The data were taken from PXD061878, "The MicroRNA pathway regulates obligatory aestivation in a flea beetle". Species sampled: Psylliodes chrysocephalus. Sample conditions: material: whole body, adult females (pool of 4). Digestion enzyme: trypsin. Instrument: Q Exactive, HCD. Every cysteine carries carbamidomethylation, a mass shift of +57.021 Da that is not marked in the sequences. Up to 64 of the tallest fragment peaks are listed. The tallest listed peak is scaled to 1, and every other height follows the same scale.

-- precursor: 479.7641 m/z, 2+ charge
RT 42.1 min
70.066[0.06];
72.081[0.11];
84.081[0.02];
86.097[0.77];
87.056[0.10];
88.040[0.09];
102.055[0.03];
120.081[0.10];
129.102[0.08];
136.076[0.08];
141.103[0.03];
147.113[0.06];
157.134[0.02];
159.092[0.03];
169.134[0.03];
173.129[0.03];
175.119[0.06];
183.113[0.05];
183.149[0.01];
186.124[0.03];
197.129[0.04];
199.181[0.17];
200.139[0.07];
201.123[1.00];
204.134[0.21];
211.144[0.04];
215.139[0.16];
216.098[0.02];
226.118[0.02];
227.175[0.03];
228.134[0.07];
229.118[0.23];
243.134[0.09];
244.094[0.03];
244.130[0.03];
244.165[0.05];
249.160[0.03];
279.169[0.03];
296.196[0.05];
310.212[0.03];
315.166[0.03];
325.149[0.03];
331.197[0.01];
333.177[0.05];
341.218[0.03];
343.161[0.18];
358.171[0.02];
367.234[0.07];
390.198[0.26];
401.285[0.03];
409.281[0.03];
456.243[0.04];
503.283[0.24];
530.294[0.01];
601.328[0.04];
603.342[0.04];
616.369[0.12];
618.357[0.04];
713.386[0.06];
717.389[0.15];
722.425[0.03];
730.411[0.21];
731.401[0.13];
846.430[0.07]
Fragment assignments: y_1 +K = 147.11; y_2 +G = 204.13; y_3 +E = 333.18; y_4 +G = 390.20; y_5 +L = 503.28; y_6 +L = 616.37; y_7 +N = 730.41; b_2 +DL = 229.12; b_3 +N = 343.16; b_4 +L = 456.24; y_1-H2O = 129.10; y_2-H2O = 186.12; y_7-NH3 = 713.39; b_3-H2O = 325.15; a_1 = 88.04; a_2 = 201.12; a_3 = 315.17; internal LL-CO = 199.18; internal LN-CO = 200.14; internal LL = 227.18; internal LN = 228.13; internal GEG = 244.09; internal LNL = 341.22; K-NH3 immonium = 84.08; L/I immonium = 86.10; N immonium = 87.06; E immonium = 102.06
Likeliest peptide: DLNLLGEGK
Estimated confidence: 99%
Modifications: none | Error: +0.6 ppm | Source protein: Amine oxidase (PSYICH_LOCUS12640, A0A9P0GFJ3) | Protein positions: 93-101 | Organism: Psylliodes chrysocephalus | Observed mass: 957.514 Da